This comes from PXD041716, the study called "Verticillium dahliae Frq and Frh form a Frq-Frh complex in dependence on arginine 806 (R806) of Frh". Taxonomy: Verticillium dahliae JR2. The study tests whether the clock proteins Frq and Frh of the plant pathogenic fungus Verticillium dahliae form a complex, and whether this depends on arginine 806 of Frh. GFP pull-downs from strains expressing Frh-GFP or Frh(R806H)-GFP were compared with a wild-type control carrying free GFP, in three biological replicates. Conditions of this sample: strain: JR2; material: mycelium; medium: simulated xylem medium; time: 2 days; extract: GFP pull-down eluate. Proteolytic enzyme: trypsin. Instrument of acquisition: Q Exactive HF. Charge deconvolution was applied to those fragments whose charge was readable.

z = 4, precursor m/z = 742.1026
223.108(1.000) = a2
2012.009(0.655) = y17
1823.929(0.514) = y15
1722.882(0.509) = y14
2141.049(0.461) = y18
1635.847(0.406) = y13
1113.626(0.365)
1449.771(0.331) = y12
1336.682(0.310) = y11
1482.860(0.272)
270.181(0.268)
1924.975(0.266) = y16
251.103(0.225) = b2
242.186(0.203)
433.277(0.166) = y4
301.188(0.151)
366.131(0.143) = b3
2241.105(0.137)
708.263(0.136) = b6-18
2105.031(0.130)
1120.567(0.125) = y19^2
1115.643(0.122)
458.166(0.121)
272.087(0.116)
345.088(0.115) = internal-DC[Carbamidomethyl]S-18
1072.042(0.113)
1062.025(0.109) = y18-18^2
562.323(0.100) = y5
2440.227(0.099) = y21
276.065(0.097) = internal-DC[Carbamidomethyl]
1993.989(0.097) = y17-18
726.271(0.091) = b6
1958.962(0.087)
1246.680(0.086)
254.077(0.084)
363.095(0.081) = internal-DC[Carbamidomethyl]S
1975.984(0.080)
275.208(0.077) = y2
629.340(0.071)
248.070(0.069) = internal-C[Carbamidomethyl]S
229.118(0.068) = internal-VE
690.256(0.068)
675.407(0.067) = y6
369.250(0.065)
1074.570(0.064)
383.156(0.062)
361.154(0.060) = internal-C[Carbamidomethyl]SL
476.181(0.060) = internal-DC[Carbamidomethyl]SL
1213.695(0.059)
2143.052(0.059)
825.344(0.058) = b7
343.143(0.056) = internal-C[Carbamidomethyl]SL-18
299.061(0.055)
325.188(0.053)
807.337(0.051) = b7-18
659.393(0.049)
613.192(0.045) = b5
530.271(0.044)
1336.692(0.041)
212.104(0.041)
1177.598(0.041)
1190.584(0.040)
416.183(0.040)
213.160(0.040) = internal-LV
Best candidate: SYDC[Carbamidomethyl]SLVESTTSWLFDRNEIEGTKK
Match probability: 99%
Mods: carbamidomethylation on C4
Monoisotopic mass: 2964.3811 Da
Precursor mass error: +0.1 ppm
Intensity explained: 68%
Backbone bonds with an ion: 17 of 24
Neutral mass: 2964.381 Da
Order taken from the database: S1-Y2, F15-E19, G22-T23